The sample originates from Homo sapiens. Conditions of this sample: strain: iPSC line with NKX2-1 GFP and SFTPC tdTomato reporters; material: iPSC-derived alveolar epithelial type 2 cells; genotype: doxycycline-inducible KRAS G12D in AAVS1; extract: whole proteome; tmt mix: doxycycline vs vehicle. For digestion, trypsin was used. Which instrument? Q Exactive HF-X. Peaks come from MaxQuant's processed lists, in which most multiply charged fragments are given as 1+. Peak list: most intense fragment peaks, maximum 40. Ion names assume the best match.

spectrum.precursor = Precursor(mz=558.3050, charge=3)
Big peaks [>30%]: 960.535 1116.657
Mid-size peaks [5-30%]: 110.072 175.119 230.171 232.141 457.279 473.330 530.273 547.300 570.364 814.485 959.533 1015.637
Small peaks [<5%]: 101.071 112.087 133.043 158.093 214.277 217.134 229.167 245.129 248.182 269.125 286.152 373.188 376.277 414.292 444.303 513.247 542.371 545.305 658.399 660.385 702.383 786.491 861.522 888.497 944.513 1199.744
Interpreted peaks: 175.119: y(1)+ +R, 232.141: y(2)+ +G, 545.305: y(5)+ +VVD, 414.292: b(2)+ +[TMT6plex]-AI, 702.383: b(4)+ +QC[Carbamidomethyl], 158.093: y(1)-NH3+, 101.071: imm(Q), 112.087: imm(R-NH3), 133.043: imm(C(cam)), 230.171: whole tag
Proposed sequence: [TMT6plex]-AIQC[Carbamidomethyl]VNNVVVDGR
How sure: 90%
Chemical formula: C67[13C]4H122N21[15N]O22S
Calculated monoisotopic mass: 1671.8929 Da
From protein: CCR4-NOT transcription complex subunit 4 (CNOT4, O95628)
Precursor neutral mass: 1671.893 Da
Residues whose order the peaks leave open: A1-I2, Q3-C4, V5-V8, V9-D11